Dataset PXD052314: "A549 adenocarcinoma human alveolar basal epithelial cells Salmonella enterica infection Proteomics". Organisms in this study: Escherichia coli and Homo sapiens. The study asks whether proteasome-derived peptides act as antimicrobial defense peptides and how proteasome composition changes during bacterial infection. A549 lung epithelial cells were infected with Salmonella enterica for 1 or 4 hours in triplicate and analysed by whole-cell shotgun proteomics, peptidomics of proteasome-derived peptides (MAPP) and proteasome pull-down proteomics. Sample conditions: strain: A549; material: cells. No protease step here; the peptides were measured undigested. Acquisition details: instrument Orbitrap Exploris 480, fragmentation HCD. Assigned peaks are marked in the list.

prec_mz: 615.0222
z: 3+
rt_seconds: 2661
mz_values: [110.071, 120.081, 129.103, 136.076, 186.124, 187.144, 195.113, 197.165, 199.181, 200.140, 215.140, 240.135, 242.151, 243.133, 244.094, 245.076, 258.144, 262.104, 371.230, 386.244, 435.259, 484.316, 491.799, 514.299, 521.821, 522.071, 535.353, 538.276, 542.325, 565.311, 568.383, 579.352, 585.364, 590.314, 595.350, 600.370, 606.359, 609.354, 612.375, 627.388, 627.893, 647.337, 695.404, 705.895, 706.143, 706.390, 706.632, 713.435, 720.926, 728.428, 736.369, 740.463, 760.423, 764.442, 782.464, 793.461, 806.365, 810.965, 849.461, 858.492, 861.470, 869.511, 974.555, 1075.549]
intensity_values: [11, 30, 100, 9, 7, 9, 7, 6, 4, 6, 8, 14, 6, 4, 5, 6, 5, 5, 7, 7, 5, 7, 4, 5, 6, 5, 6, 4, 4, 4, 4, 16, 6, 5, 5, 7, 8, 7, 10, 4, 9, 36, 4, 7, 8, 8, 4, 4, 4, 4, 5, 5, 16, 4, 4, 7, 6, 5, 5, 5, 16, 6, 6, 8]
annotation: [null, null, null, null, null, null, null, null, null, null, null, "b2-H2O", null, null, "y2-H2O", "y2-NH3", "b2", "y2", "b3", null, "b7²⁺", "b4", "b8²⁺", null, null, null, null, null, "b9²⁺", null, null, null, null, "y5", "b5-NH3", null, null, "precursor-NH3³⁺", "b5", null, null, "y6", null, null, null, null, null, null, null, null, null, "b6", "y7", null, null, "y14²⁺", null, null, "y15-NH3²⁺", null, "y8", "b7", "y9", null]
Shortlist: {"KELIQKELTIGSKLQD": "confident, 99%"}
Molecular formula: C81H143N21O27
Precursor mass error: -0.8 ppm
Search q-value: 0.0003
Source protein: Protein S100-A6 (S100A6, P06703)
Protein's organism: Homo sapiens
Neutral mass: 1842.045 Da
Order not fixed by the main ion series: K1-E2, S12-L14, Q15-D16